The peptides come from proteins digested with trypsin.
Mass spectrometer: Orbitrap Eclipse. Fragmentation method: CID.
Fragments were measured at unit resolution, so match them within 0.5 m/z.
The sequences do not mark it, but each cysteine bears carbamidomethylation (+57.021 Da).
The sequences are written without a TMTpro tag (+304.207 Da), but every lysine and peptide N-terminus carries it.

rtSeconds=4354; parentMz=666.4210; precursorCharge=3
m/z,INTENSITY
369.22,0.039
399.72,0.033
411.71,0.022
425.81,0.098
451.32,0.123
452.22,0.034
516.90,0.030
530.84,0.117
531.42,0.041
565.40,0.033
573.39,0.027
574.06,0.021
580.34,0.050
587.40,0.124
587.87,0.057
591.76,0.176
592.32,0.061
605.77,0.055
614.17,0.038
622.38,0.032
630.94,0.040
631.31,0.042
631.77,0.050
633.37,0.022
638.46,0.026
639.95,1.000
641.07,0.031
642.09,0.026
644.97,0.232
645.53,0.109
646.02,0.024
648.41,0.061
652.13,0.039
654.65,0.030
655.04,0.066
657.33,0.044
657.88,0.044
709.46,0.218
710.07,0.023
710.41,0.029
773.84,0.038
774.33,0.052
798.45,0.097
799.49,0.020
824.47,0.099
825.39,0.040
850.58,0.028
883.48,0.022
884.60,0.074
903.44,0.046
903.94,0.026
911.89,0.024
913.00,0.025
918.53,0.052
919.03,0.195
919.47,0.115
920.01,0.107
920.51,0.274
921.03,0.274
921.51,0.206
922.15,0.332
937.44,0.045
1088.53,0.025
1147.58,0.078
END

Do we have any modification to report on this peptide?
No, there is none to report.

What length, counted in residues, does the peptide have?
Residues: 9.

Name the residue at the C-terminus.
Lysine, written K.

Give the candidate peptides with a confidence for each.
{"KLPLIDEEK": "confident"}

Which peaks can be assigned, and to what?
y1 451.32; y2 580.34; y4 824.47; y5 937.44; y7 1147.58; y8²⁺ 630.94; b2 850.58; b2²⁺ 425.81; b4²⁺ 530.84; b5²⁺ 587.40; b6²⁺ 644.97; y5-NH3 920.51; y5-H2O or a3 919.47; y1 iso1 452.22; y4 iso1 825.39

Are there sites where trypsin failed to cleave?
1; cleavage was missed after K1.

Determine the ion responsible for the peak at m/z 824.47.
The signal at m/z 824.47 is annotated y4: the last 4 residues (DEEK), charge 1+.